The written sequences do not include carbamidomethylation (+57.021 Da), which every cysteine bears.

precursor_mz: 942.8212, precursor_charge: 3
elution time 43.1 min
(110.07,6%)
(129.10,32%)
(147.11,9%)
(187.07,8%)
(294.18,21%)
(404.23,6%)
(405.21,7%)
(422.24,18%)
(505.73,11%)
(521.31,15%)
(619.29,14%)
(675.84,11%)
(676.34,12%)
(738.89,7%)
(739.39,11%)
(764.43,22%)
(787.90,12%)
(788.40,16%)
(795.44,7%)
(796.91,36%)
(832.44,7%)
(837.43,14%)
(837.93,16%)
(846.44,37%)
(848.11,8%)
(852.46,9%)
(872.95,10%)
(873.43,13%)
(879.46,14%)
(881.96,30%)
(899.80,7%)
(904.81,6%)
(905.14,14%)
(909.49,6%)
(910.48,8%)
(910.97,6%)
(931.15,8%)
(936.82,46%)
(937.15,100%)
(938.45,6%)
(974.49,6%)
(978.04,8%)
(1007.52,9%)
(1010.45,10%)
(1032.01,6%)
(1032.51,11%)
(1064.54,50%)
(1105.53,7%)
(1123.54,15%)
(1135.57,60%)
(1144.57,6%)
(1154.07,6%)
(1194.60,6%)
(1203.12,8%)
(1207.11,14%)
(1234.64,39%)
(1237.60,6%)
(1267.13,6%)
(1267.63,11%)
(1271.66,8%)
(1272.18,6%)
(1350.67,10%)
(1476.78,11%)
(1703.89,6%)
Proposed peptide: EGVKTENNDHINLKVAGQDGSVVQFK
Match confidence: tentative, 55%
Lower-ranked matches: EGVKTENNDHILNKVAGQDGSVVQFK [tentative, 45%]
Fragment annotation, assuming the first: prec-NH3+++ (937.15), y11 (1135.57), y10 (1064.54), prec-H2O+++ (936.82), y12 (1234.64), b15++ (846.44), b14++ (796.91), y1-H2O (129.10), b16++ (881.96), y7 (764.43), y2 (294.18), y3 (422.24), b14-H2O++ isotope (788.40), b15-NH3++ (837.93), y4 (521.31), y8 (879.46), b15-H2O++ (837.43), b11++ (619.29), y22++ (1207.11), b14-H2O++ (787.90), b24++ isotope (1267.63), b19++ isotope (1032.51), b16-H2O++ (872.95), y9 (1007.52), y1 (147.11), b23++ (1203.12), b2 (187.07), y15++ (795.44), y25+++ (899.80), y3-NH3 (405.21), b23-NH3++ (1194.60), b19++ (1032.01), b18++ (974.49), y3-H2O (404.23), b24++ (1267.13), immonium H (110.07), b22-H2O++ (1144.57)

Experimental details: organism=Homo sapiens. Experimental condition: strain: Jurkat; extract: K-GG peptide immunoprecipitation; method: SILAC triple labelling (light/medium/heavy), basic reversed-phase fractionation; fraction: basic reversed-phase fraction 1. The peptides result from digestion with trypsin. Peptides were fragmented with HCD.